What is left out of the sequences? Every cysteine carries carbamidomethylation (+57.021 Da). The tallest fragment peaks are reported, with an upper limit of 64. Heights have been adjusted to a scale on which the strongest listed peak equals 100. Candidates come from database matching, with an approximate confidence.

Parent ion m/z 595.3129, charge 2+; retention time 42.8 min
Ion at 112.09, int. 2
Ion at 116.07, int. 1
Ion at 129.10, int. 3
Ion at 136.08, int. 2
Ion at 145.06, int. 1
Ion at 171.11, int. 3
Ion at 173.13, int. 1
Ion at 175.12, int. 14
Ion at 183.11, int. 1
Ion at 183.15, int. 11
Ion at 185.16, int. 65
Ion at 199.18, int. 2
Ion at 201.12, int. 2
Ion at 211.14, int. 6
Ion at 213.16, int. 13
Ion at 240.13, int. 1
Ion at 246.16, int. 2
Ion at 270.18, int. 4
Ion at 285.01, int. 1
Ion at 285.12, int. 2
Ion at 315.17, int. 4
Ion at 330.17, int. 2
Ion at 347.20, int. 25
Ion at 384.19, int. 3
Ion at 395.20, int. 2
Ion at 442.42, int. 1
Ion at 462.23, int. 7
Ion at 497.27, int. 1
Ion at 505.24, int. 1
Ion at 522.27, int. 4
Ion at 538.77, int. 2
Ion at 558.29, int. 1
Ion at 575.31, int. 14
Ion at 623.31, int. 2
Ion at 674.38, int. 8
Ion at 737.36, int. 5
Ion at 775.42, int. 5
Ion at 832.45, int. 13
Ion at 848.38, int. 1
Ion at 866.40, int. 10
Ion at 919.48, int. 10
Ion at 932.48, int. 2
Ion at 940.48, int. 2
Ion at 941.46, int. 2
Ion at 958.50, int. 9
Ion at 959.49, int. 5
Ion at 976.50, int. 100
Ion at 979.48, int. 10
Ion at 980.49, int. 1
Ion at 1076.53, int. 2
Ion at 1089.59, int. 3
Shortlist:
- LPLENTPYSR (confidence 0.99)
PTMs: none
Monoisotopic mass: 1188.6139 Da
Cleavages seen: 7 of 9
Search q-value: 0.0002
Protein match: Selenium-dependent molybdenum hydroxylase 1 (HMPREF9195_00863, A0AA87NTT9)
Location: 871-880
Order not shown by the fragments: P7-S9
Labelled peaks:
112.09	imm. R-NH3
136.08	imm. Y
175.12	y1
183.15	a2
211.14	b2
505.24	y4-NH3
522.27	y4
538.77	y9 2+
623.31	y5
737.36	y6
848.38	y7-H2O
866.40	y7
979.48	y8
1076.53	y9
Likely co-fragmented peptide: VIGSGTVLDTAR (2+), giving b2 213.16, y2 246.16, b3 270.18, y3 347.20, y4 462.23, y5 575.31, y6 674.38, y7 775.42, y8 832.45, y9 919.48, y10 976.50, y11 1089.59

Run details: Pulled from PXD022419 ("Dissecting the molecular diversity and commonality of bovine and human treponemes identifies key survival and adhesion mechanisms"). The sample: material: cell pellet. Cleaved with trypsin. Recorded on Q Exactive.